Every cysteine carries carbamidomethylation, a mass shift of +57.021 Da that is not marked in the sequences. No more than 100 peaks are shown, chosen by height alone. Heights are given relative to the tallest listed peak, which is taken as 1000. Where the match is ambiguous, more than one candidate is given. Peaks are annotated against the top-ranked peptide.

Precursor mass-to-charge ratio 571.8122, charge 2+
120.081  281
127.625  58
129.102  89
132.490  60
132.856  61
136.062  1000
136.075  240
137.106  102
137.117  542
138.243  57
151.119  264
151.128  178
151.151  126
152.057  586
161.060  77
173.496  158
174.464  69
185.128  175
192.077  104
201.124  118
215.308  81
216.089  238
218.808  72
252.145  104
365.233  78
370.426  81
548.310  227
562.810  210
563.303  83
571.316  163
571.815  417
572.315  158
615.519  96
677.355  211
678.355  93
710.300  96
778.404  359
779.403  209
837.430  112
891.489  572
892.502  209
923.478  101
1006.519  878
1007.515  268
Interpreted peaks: 185.13 y1+, 548.31 y4+, 677.36 y5+, 778.40 y6+, 891.49 y7+, 1006.52 y8+, 252.15 b2+, 365.23 b3+, 562.81 precursor-H2O++, 563.30 precursor-NH3++, 571.82 precursor++, 136.08 immonium Y, 572.32 precursor++ M+1, 678.36 y5+ M+1, 779.40 y6+ M+1, 892.50 y7+ M+1, 1007.52 y8+ M+1
Leading candidate: K(+8.01)DLTEYLSR(+10.01) (99%)
Modified residues: a heavy SILAC label on K1 and a heavy SILAC label on R9
Formula: C37[13C]12H81N7[15N]6O17
Theoretical neutral mass: 1141.6098 Da
Matched intensity: 47%
Bond coverage: 6 of 8
Neutral mass: 1141.610 Da

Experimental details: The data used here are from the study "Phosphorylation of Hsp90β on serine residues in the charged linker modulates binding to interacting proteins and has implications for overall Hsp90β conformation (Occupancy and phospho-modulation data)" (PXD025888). Organism: Homo sapiens. These spectra were measured on Orbitrap Fusion.